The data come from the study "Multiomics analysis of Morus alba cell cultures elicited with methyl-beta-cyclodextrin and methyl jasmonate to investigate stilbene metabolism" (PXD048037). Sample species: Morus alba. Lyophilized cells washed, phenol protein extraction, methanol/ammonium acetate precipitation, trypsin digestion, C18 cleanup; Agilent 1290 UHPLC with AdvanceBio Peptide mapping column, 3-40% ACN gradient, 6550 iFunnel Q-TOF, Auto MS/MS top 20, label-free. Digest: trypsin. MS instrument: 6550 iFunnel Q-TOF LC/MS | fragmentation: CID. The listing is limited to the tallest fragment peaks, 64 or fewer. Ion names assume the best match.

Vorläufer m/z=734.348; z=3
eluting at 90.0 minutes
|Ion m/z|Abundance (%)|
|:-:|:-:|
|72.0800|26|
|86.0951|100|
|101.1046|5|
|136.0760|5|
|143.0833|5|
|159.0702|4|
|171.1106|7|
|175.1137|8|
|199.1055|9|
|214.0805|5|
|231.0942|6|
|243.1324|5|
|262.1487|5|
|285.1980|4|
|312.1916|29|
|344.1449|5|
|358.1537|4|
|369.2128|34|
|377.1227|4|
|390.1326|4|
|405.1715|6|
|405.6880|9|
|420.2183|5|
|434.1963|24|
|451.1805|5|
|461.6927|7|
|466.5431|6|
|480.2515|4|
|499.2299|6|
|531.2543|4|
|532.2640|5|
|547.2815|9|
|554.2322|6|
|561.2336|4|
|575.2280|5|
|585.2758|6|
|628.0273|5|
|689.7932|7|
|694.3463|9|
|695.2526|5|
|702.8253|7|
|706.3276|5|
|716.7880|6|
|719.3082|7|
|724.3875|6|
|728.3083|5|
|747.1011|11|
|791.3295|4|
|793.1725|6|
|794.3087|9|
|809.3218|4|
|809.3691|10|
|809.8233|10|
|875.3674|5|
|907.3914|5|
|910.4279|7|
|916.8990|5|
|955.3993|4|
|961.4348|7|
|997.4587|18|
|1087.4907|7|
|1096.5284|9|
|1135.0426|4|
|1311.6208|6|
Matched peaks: y2 (262.1487), y4 (434.1963), y5 (547.2815), y6 (694.3463), y7 (809.3691), y8 (910.4279), y9 (997.4587), y9^2 (499.2299), y10 (1096.5284), y16^2 (916.8990), b2 (199.1055), b3 (312.1916), b4 (369.2128), b5 (532.2640), b10-H2O (1087.4907), a2 (171.1106), internal TE (231.0942), internal EDV (344.1449), internal GYTE (451.1805), V immonium (72.0800), L/I immonium (86.0951), Y immonium (136.0760)
Plausible peptides:
- (+27.99)-GILGYTEEDVVSTDFIGDSR | 0.85
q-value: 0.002
Observed mass: 2200.022 Da